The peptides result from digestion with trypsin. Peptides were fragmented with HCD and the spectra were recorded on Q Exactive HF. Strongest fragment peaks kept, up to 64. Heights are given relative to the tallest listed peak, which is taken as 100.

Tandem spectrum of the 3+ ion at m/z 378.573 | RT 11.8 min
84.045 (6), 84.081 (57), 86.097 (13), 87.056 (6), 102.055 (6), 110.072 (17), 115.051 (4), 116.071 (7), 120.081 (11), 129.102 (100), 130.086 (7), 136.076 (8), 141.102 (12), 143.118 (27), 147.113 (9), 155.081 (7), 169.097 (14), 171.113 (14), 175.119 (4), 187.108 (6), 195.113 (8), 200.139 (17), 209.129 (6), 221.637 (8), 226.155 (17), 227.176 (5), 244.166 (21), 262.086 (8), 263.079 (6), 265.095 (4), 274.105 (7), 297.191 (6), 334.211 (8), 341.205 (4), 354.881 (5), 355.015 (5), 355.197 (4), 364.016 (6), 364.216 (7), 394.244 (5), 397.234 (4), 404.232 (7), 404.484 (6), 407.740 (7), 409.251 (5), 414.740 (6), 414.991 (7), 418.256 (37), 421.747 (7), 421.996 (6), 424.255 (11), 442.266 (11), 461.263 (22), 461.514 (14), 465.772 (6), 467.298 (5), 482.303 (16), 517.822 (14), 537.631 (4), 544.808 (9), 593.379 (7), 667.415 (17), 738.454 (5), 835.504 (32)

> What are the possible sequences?
VAKPAPKPTPK
Confidence in the match: 99%

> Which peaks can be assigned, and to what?
84.081: imm. K-NH3
129.102: y1-H2O
130.086: y1-NH3
141.102: b3-H2O++
143.118: a2
147.113: y1
171.113: b2
221.637: y4++
226.155: y2-H2O
244.166: y2
297.191: int. AKP
334.211: y6++
394.244: int. KPAP
409.251: y8-H2O++
418.256: y8++
424.255: y4-H2O
442.266: y4
467.298: b5
482.303: y9++
517.822: y10++
667.415: y6
738.454: y7
835.504: y8

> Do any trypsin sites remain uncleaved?
No, none.

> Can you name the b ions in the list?
b2 and b5.

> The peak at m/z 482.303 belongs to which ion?
m/z: 482.303 | Ion: y9++ | Description: the last 9 residues (KPAPKPTPK), charge 2+

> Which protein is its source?
LEM protein 2 (lem-2, Q9XTB5), residues 54 to 64.